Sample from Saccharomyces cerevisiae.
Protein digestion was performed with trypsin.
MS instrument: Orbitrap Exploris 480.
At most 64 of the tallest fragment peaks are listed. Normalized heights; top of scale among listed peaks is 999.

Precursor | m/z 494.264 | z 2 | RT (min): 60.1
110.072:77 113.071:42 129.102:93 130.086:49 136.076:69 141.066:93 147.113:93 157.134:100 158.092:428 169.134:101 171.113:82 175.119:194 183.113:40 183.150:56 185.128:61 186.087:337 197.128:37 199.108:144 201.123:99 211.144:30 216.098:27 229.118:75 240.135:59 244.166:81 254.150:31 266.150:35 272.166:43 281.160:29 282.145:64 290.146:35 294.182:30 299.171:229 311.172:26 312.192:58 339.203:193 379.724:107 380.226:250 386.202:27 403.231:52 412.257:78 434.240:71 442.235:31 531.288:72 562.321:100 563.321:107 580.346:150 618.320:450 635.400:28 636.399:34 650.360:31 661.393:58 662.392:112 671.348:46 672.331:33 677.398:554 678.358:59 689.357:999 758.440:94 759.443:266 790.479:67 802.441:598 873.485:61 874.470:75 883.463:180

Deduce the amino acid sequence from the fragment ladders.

Precursor record: m/z 494.264 | charge 2+ | neutral mass 986.513 Da.

Starting from water plus a proton (19.018), the y series reads from the C-terminus:
y1 175.119: +156.101 = R
y2 290.146: +115.027 = D
y3 403.231: +113.085 = L/I
y4 531.288: +128.057 = Q
y5 618.320: +87.032 = S
y6 689.357: +71.037 = A
y7 802.441: +113.084 = L/I
y8 873.485: +71.044 = A
Final y -> MH+: 114.04 = N

b series, N-terminal end first, starting from the mass of a proton (1.007):
b2 186.087: +185.080 = tentatively A + N, or G + Q, order unknown
b3 299.171: +113.084 = L/I

The matching peptide is NALASQLDR; 986.515 Da is its calculated mass. Note that the steps do not separate L from I.

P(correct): 99%
What each peak is: 175.119 y1, 290.146 y2, 403.231 y3, 531.288 y4, 266.150 y4++, 618.320 y5, 689.357 y6, 802.441 y7, 873.485 y8, 186.087 b2, 299.171 b3, 386.202 y3-NH3, 671.348 y6-H2O, 672.331 y6-NH3, 281.160 b3-H2O, 282.145 b3-NH3, 158.092 a2, 157.134 int AL-CO, 185.128 int AL, 201.123 int LD-CO, 216.098 int SQ, 229.118 int LD